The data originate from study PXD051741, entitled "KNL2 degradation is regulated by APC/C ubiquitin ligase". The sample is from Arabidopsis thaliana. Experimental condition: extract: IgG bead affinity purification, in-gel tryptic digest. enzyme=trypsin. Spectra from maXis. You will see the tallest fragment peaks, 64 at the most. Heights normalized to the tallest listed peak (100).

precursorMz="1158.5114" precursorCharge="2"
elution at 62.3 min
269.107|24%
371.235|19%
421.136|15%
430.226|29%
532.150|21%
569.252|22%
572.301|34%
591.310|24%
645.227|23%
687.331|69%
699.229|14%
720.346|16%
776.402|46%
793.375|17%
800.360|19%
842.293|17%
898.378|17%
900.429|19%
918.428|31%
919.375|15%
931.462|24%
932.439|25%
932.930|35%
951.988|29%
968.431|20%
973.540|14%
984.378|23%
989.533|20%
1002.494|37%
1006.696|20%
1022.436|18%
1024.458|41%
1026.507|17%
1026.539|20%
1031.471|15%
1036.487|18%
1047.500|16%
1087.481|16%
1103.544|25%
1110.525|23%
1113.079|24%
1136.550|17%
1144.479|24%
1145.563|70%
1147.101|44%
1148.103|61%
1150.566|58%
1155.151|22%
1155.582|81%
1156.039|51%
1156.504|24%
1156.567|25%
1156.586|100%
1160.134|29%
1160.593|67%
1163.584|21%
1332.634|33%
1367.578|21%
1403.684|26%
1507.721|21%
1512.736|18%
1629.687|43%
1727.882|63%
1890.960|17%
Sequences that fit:
1. TTGVAAADPFATSAAAADDDDLYS: 90%
PTMs: none | Monoisotopic mass: 2315.0077 Da | Matched intensity: 20% | Backbone bonds with an ion: 9 of 23 | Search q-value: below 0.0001 | Order taken from the database: T1-A5, P9-F10, S13-A15, D18-S24
Peak assignments:
- b8, 687.331
- y16, 1629.687
- b11, 1002.494
- b7, 572.301
- b15, 1332.634
- b5, 430.226
- b16, 1403.684
- b12, 1103.544
- b10, 931.462
- y9, 984.378
- y14-H2O, 1367.578
- y7, 842.293